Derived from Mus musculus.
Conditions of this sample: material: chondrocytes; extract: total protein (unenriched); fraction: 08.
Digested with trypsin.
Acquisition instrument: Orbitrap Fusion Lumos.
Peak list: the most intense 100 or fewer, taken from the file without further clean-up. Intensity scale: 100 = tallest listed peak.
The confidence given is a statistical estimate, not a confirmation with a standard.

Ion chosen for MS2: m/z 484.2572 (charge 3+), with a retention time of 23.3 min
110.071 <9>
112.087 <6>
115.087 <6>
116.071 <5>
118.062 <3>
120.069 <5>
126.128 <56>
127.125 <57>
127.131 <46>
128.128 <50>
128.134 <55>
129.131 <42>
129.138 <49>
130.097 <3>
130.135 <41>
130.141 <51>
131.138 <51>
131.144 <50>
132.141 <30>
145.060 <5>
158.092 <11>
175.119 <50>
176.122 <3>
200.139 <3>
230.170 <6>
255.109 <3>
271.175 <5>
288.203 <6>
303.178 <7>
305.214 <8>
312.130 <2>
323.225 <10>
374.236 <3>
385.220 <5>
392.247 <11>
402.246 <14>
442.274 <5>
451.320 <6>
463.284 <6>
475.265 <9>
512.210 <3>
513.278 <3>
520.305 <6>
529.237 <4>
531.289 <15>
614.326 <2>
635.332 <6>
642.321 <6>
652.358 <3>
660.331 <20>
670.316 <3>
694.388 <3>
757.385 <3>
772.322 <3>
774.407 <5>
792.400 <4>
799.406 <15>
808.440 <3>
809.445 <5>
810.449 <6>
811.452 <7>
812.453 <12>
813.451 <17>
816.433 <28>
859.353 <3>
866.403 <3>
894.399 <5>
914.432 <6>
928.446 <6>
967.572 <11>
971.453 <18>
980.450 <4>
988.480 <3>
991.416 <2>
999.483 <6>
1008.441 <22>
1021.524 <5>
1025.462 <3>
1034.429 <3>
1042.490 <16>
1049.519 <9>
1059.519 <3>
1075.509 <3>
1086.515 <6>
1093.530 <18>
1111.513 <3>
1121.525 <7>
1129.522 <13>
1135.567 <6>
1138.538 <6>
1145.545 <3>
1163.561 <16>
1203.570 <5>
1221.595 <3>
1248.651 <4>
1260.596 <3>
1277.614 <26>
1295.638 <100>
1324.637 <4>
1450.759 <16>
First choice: [+304.2071]-SAGDREENIR
Estimated confidence: 0.99
PTMs: a TMTpro tag on the N-terminus
Theoretical neutral mass: 1449.7497 Da
Intensity explained: 68%
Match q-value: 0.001
Precursor neutral mass: 1449.750 Da
Peptide ends: one end was not made by the enzyme
Residues whose order the peaks leave open: none
Peak assignments:
Imm-R-NH3	112.087
reporter	126.128
reporter	127.125
reporter	127.131
reporter	128.128
reporter	128.134
reporter	129.131
reporter	129.138
reporter	130.135
reporter	130.141
reporter	131.138
reporter	131.144
reporter	132.141
y1-NH3	158.092
y1	175.119
y1 13C	176.122
y2-NH3	271.175
y2	288.203
intact tag	305.214
y3-NH3	385.220
b1	392.247
y3	402.246
b2	463.284
y4-H2O	513.278
b3	520.305
REEN internal	529.237
y4	531.289
b4	635.332
y5-H2O	642.321
y5	660.331
b5-NH3	774.407
y6-NH3	799.406
y6	816.433
y7-NH3	914.432
y8-NH3	971.453
y8	988.480
a7	1021.524
y9-NH3	1042.490
b7	1049.519
y9	1059.519
a8	1135.567
b8-H2O	1145.545
b8	1163.561
precursor	1450.759